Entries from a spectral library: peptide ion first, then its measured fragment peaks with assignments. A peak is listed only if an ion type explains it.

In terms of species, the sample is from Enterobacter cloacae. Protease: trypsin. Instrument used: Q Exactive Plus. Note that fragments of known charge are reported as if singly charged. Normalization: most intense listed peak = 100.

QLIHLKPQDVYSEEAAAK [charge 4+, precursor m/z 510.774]
147.113	64	y1
201.124	32	y2-NH3
214.155	28	a2
218.150	69	y2
242.151	26	b2
289.189	43	y3
341.147	41	int. PQD
360.226	84	y4
475.270	32	b4-NH3
489.269	100	y5
528.309	31	b9-H2O^2
588.349	79	b5-NH3
618.310	62	y6
705.345	66	y7
868.405	39	y8
1056.597	57	b9-NH3
1154.673	33	b10-H2O
Confidence: firm, 99%